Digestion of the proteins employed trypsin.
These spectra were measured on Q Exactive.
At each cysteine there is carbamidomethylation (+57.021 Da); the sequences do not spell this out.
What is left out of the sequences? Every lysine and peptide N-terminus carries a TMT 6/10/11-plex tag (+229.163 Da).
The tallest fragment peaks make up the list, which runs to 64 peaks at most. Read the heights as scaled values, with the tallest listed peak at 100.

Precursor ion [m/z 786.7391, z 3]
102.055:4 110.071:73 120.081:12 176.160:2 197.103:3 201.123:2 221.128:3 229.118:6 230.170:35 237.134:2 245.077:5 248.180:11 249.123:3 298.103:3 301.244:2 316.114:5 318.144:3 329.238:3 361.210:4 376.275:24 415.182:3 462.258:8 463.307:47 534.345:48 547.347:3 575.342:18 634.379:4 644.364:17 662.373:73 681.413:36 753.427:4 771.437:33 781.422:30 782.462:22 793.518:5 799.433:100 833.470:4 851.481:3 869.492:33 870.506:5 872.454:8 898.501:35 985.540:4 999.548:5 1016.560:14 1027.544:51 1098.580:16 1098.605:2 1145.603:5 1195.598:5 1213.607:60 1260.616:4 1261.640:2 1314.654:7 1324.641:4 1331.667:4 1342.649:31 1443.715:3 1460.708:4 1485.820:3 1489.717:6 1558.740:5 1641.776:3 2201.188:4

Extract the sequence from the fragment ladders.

Neutral mass 2357.195 Da (precursor m/z 786.7391, 3+).

The y ladder begins at 19.018 (water plus a proton) and is read from the C-terminus:
y1 376.275: +357.257 = K(+229.16)
y2 463.307: +87.032 = S
y3 534.345: +71.038 = A
y4 681.413: +147.068 = F
y5 782.462: +101.049 = T
y6 869.492: +87.030 = S
y7 1016.560: +147.068 = F
y8 1145.603: +129.043 = E
y 1331.667: +186.064 = a gap that fits W, or A + D, or E + G (order open)
y 1460.708: +129.041 = E
Mass difference, last y ion to MH+: 897.49 = a gap, left open

b ladder from the N-terminus, baseline proton = 1.007:
b1 361.210: +360.203 = M with the terminal +229.16
b2 462.258: +101.048 = T
b3 575.342: +113.084 = L/I
b4 662.373: +87.031 = S
b5 799.433: +137.060 = H
b6 898.501: +99.068 = V
b7 1027.544: +129.043 = E
b8 1098.580: +71.036 = A
b9 1213.607: +115.027 = D
b10 1342.649: +129.042 = E
b11 1489.717: +147.068 = F

Assigned peptide MTLSHVEADEFSTFASK, theoretical mass 2357.198 Da. Telling L from I takes more than these masses.

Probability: 99%
Matched peaks: imm E at 102.055 | imm H at 110.071 | imm F at 120.081 | internal-LS at 201.123 | internal-TF-CO at 221.128 | internal-VE at 229.118 | tag ion at 230.170 | internal-HV at 237.134 | internal-DE at 245.077 | internal-TF at 249.123 | internal-EAD-H2O at 298.103 | internal-EAD at 316.114 | b1 at 361.210 | y1 at 376.275 | internal-VEAD at 415.182 | b2 at 462.258 | y2 at 463.307 | y3 at 534.345 | a3 at 547.347 | b3 at 575.342 | a4 at 634.379 | b4-H2O at 644.364 | b4 at 662.373 | y4 at 681.413 | a5 at 771.437 | b5-H2O at 781.422 | y5 at 782.462 | b5 at 799.433 | y6-H2O at 851.481 | y6 at 869.492 | a6 at 870.506 | b6 at 898.501 | a7 at 999.548 | y7 at 1016.560 | b7 at 1027.544 | b8 at 1098.580 | y8 at 1145.603 | b9-H2O at 1195.598 | b9 at 1213.607 | a10 at 1314.654 | b10-H2O at 1324.641 | y10 at 1331.667 | b10 at 1342.649 | y11 at 1460.708 | b11 at 1489.717 | b12-H2O at 1558.740